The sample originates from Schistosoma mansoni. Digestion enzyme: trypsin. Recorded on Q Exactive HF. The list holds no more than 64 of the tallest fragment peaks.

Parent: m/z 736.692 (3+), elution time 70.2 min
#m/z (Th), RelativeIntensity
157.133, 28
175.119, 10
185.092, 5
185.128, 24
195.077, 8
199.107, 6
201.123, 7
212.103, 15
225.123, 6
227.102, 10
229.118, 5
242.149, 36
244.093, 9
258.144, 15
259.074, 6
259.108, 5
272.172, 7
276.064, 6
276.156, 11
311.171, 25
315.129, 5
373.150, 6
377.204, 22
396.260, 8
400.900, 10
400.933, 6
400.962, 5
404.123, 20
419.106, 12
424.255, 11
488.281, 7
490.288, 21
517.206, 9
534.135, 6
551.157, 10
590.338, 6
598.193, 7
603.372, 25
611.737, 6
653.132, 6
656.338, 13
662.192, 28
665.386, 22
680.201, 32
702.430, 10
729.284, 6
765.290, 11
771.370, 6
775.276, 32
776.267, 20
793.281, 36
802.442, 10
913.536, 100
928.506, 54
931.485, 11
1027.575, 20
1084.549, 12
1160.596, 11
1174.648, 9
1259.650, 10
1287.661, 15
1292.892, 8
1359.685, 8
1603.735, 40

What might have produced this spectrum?
1. EM(+15.99)C(+57.02)DQIIQFNPNVLITEK, probability 0.99

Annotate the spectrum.
212.103 internal-NP, 244.093 internal-DQ, 258.144 y2-18, 259.074 b2-18, 276.064 internal-C(+57.02)D, 276.156 y2, 311.171 internal-PNV, 377.204 y3, 404.123 internal-C(+57.02)DQ, 419.106 b3-18, 424.255 internal-PNVL, 490.288 y4, 517.206 internal-C(+57.02)DQI, 534.135 b4-18, 551.157 internal-M(+15.99)C(+57.02)DQ, 603.372 y5, 662.192 b5-18, 680.201 b5, 729.284 b6-64, 765.290 a6, 775.276 b6-18, 793.281 b6, 913.536 y8, 1027.575 y9, 1174.648 y10
Probable second peptide in the scan: IAGADIEHYLLEK (2+, m/z 736.39): 185.128 b2, 242.149 b3, 665.386 y5, 802.442 y6, 931.485 y7, 1287.661 y11